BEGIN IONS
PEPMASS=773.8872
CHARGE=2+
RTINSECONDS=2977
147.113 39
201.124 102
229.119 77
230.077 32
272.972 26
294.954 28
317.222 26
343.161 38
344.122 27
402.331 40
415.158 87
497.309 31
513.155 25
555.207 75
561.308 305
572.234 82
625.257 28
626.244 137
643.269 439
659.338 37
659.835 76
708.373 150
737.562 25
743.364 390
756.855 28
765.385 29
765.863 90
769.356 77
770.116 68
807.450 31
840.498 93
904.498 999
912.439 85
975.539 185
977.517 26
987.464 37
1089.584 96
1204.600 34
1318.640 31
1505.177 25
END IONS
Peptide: DINDNAPVFPM[Oxidation]AVK
How sure: near certain, 99%
Other possibilities: none
Modifications: oxidation on M11; Theoretical neutral mass: 1545.7497 Da; Error: +6.5 ppm; Share of listed intensity explained: 76%; Observed mass: 1545.760 Da; Stretches of unproven order: D1-I2, P10-M11, A12-V13
Ion assignments: 147.113 -> y1+, 201.124 -> a2+, 229.119 -> b2+, 230.077 -> internal ND, 317.222 -> y3+, 343.161 -> b3+, 344.122 -> internal NDN, 415.158 -> internal NDNA, 497.309 -> y5-CH4SO+, 555.207 -> b5-NH3+, 561.308 -> y5+, 572.234 -> b5+, 625.257 -> b6-H2O+, 626.244 -> b6-NH3+, 643.269 -> b6+, 659.835 -> y12++, 708.373 -> y6+, 807.450 -> y7+, 840.498 -> y8-CH4SO+, 904.498 -> y8+, 975.539 -> y9+, 1089.584 -> y10+, 1204.600 -> y11+, 1318.640 -> y12+

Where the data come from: Species sampled: Homo sapiens. The protease here was trypsin. Fragmentation by HCD.